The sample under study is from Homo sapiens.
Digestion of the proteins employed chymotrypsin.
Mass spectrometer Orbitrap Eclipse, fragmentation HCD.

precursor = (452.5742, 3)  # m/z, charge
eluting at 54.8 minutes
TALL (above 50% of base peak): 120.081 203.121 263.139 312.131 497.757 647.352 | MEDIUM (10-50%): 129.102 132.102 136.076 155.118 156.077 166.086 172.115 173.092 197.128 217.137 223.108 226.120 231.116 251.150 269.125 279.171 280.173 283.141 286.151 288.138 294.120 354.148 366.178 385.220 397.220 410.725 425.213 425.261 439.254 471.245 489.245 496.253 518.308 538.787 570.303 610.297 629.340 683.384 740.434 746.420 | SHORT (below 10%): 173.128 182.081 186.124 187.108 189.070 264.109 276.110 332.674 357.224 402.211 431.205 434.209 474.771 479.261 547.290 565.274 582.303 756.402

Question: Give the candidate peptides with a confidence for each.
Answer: SSHIANVERVPF [99%]

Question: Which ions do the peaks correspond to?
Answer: 120.081 -> Imm-F | 166.086 -> y1 | 197.128 -> internal-VP | 251.150 -> internal-HI | 263.139 -> y2 | 286.151 -> internal-ER | 294.120 -> b3-18 | 312.131 -> b3 | 385.220 -> internal-VER | 397.220 -> a4 | 425.213 -> b4 | 489.245 -> b9-17^2+ | 496.253 -> b5 | 497.757 -> b9^2+ | 518.308 -> y4 | 547.290 -> b10^2+ | 582.303 -> a6 | 610.297 -> b6 | 629.340 -> y5-18 | 647.352 -> y5 | 746.420 -> y6

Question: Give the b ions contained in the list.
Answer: b3, b4, b5, b6, b9 and b10.

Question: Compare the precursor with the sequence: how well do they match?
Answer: Compared with the calculated m/z (452.5737), the error amounts to +1.0 ppm.